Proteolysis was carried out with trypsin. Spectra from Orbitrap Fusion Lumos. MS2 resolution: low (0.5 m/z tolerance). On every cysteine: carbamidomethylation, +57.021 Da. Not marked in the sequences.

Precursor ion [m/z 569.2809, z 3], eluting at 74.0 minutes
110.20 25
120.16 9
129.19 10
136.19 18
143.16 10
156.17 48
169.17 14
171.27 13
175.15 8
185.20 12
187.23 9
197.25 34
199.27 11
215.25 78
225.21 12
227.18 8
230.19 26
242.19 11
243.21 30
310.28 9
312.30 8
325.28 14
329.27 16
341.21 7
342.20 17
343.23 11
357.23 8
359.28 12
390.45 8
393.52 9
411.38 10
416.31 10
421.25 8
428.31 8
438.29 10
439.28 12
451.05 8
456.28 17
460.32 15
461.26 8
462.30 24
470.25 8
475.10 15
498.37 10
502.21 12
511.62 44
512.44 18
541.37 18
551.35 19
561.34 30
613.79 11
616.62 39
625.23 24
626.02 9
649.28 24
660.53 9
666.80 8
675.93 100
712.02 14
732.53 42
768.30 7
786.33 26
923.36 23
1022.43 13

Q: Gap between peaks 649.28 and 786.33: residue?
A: Difference 137.05, in line with histidine (H) (residue mass 137.06).

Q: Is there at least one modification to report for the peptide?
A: No, there is none to report.

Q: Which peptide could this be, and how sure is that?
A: ELITQVVHHFCWH
Probability correct: 99%

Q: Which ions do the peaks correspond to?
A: {"156.17": "y1", "342.20": "y2", "502.21": "y3", "649.28": "y4", "325.28": "y4(2+)", "786.33": "y5", "923.36": "y6", "462.30": "y6(2+)", "1022.43": "y7", "511.62": "y7(2+)", "561.34": "y8(2+)", "625.23": "y9(2+)", "675.93": "y10(2+)", "732.53": "y11(2+)", "243.21": "b2", "768.30": "y5-H2O", "225.21": "b2-H2O", "439.28": "b4-H2O", "215.25": "a2", "110.20": "immonium H", "120.16": "immonium F"}